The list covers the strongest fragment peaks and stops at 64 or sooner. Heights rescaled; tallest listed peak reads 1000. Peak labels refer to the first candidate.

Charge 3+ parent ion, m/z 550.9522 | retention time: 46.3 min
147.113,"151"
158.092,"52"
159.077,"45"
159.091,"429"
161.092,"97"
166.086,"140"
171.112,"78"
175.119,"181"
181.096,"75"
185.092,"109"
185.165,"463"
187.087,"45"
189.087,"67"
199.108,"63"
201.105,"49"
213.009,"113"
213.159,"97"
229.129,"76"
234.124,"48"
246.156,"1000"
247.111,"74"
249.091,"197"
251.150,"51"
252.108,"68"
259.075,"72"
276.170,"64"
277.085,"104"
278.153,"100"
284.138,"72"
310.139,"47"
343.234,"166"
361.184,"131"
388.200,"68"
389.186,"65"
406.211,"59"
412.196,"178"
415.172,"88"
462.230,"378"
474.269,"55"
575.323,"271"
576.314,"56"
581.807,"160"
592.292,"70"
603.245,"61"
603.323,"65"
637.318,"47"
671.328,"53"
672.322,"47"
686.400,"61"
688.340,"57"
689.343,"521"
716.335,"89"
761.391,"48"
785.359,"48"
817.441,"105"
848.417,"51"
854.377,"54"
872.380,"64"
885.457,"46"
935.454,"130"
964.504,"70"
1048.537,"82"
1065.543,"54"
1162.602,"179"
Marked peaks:
147.113: y1+ +K
278.153: y2+ +M
406.211: y3+ +Q
592.292: y4+ +W
689.343: y5+ +P
817.441: y6+ +K
964.504: y7+ +F
1065.543: y8+ +T
1162.602: y9+ +P
581.807: y9++
213.159: b2+ +LV
388.200: y3-H2O+
389.186: y3-NH3+
672.322: y5-NH3+
1048.537: y8-NH3+
637.318: y10-H2O++
185.165: a2+
412.196: int(PWQ)
474.269: int(PTFK)
159.091: immonium W
Sequence: LVM(ox)EPTFKPWQMK
Certainty: very strong, 99%
Monoisotopic mass: 1649.8310 Da
Error: +2.3 ppm
Share of listed intensity explained: 38%
Bond coverage: 10 of 12
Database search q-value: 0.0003
Protein's organism: Homo sapiens
Precursor neutral mass: 1649.835 Da

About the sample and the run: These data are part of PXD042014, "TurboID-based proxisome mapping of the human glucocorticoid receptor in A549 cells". Sample species: Homo sapiens. Sample details: strain: A549; material: cells; extract: streptavidin pull-down of biotinylated proteins. For digestion, trypsin was used. Instrument: Q Exactive HF, HCD.